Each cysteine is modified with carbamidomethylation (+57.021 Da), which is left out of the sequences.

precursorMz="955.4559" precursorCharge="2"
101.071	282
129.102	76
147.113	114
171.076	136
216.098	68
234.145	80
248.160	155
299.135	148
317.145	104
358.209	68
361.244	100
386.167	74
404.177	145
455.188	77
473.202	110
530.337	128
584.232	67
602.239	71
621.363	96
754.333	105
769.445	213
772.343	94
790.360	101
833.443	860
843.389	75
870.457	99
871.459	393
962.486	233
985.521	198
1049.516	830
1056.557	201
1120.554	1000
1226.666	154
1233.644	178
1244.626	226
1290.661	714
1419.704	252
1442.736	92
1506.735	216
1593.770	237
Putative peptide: STQSSEGLASEPDM(ox)LLTK 0.99
Modifications: oxidation on M14 | Elemental formula: C78H132N20O33S | Share of listed intensity explained: 85% | Observed mass: 1908.897 Da
Marked peaks: imm. Q = 101.07 | y1-H2O = 129.10 | y1 = 147.11 | b2-H2O = 171.08 | int(QS) = 216.10 | y2 = 248.16 | b3-H2O = 299.14 | b3 = 317.15 | y3 = 361.24 | b4-H2O = 386.17 | b4 = 404.18 | b5-H2O = 473.20 | b6-H2O = 602.24 | y5 = 621.36 | y7-CH4SO = 769.45 | b8-H2O = 772.34 | b8 = 790.36 | y7 = 833.44 | b9-H2O = 843.39 | y8 = 962.49 | y9-CH4SO = 985.52 | y9 = 1049.52 | y10-CH4SO = 1056.56 | y10 = 1120.55 | y12-CH4SO = 1226.67 | y11 = 1233.64 | y12 = 1290.66 | y13 = 1419.70 | y14-CH4SO = 1442.74 | y14 = 1506.74 | y15 = 1593.77

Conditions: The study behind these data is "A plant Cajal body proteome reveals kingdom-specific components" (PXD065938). Derived from Nicotiana benthamiana. Peptides were generated by digestion with trypsin. The software merged each recognised isotope cluster into one peak at charge 1.